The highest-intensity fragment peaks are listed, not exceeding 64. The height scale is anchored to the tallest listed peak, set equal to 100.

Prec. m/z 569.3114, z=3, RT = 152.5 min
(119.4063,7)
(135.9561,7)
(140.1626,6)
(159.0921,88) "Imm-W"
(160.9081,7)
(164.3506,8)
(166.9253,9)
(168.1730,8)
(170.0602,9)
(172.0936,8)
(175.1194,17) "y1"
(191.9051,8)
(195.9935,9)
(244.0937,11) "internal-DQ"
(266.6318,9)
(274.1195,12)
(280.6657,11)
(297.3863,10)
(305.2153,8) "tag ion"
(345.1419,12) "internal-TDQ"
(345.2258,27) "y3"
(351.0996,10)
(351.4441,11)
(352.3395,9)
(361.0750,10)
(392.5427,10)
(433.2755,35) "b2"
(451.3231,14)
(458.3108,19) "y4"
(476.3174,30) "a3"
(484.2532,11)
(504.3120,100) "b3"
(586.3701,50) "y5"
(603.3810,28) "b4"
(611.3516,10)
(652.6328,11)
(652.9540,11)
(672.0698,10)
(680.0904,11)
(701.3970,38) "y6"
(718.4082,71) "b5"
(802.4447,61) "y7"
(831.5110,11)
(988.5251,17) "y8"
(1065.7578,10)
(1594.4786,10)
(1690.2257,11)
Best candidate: [+304.2071]-AGAVDWTDQLGLR 99%
PTMs: a TMTpro tag on the N-terminus
Formula: C69[13C]7H121N19[15N]2O23
Calculated monoisotopic mass: 1704.9120 Da
Precursor error: +0.2 ppm
Matched intensity: 67%
Cleavages seen: 10 of 12
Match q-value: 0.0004
Taxon: Mus musculus
Precursor neutral mass: 1704.912 Da
Order not shown by the fragments: A1-G2, G11-L12

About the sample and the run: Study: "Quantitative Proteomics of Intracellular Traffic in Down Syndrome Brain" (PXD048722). The sample was prepared from Mus musculus. Conditions of this sample: strain: Ts65Dn x B6C3F1 offspring; material: cerebral cortex synaptic fraction; extract: Triton-insoluble synaptic fraction. Proteins were proteolysed with trypsin. Recorded on Orbitrap Fusion.